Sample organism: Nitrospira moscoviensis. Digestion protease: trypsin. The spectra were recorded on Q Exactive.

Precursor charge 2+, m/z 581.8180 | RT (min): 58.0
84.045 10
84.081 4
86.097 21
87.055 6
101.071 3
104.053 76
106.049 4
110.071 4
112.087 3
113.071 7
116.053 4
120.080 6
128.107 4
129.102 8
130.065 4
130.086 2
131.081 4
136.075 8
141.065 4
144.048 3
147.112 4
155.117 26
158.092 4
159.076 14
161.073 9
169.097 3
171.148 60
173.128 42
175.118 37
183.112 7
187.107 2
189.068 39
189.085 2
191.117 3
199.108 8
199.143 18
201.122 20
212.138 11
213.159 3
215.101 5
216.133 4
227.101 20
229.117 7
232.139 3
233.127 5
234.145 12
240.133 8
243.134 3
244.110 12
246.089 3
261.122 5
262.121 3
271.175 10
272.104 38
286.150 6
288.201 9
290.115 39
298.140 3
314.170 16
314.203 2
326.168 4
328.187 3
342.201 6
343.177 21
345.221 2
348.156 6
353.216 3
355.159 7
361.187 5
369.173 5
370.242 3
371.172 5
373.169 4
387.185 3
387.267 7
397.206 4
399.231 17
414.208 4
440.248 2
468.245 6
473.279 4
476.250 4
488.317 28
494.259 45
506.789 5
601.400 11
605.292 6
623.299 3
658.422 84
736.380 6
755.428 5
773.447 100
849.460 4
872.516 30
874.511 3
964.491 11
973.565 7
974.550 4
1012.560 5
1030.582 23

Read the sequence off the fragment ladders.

The precursor is at m/z 581.8180, its charge is 2+, and its neutral mass is 1161.621 Da.

y ladder, read from the C-terminal end, beginning with water plus a proton (19.018):
y1 147.112: +128.094 = K
y2 234.145: +87.033 = S
y3 397.206: +163.061 = Y
y4 494.259: +97.053 = P
y5 623.299: +129.040 = E
y6 736.380: +113.081 = L/I
y7 849.460: +113.080 = L/I
y8 964.491: +115.031 = D
What is left from the last y ion to MH+: 198.14 = possibly V + V

b ladder (N-terminus first), start = proton (1.007):
b2 199.143: +198.136 = possibly V + V
b3 314.170: +115.027 = D

So far the sequence reads <198.136>DLLEPYSK, with masses in place of the unread parts. Mass does not tell L from I, so L stands for either.

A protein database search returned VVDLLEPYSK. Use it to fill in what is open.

Gap 198.136 -> VV (198.137)
Calculated mass 1161.628 Da; observed 1161.621 Da.

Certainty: secure, 99%
Annotation: 84.045 -> immonium E-H2O; 84.081 -> immonium K-NH3; 86.097 -> immonium L/I; 129.102 -> y1-H2O; 130.086 -> y1-NH3; 136.075 -> immonium Y; 147.112 -> y1; 171.148 -> a2; 199.143 -> b2; 216.133 -> y2-H2O; 234.145 -> y2; 314.170 -> b3; 397.206 -> y3; 476.250 -> y4-H2O; 494.259 -> y4; 605.292 -> y5-H2O; 623.299 -> y5; 736.380 -> y6; 849.460 -> y7; 964.491 -> y8
Probably mixed in: MGTVDGLTVLR, charge 2, m/z 581.32; its peaks: 175.118 -> y1; 189.068 -> b2; 288.201 -> y2; 290.115 -> b3; 387.267 -> y3; 488.317 -> y4; 601.400 -> y5; 658.422 -> y6; 773.447 -> y7; 872.516 -> y8; 973.565 -> y9; 1030.582 -> y10